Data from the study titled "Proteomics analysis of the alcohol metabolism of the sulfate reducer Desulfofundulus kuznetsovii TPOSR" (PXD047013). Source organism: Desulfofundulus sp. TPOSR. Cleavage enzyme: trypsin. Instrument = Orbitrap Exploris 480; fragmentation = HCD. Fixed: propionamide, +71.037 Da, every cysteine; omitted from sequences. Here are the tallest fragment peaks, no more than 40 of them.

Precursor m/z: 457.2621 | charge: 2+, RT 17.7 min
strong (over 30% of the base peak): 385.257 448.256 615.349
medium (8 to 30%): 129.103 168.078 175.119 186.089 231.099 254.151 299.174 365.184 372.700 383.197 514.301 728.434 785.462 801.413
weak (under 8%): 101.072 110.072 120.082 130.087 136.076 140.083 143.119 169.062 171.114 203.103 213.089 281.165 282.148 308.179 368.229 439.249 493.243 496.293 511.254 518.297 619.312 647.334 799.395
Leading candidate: QGITEPLR
Certainty: confident
Modifications: none
Precursor error: +7.4 ppm
Explained intensity: 78%
Cleavages seen: 6 of 7
Matched peaks:
- parent-H2O++, 448.256
- y3, 385.257
- y5, 615.349
- y4, 514.301
- y1, 175.119
- b2-H2O, 168.078
- y6, 728.434
- y7, 785.462
- b4-NH3, 383.197
- internal TE, 231.099
- b2, 186.089
- b3, 299.174
- a1, 101.072
- y4-H2O, 496.293
- b3-NH3, 282.148
- b5-H2O, 511.254
- internal TE-CO, 203.103
- internal TE-H2O, 213.089
- b2-NH3, 169.062
- y3-NH3, 368.229
- y5++, 308.179
- internal GI, 171.114
- internal GI-CO, 143.119
- b3-H2O, 281.165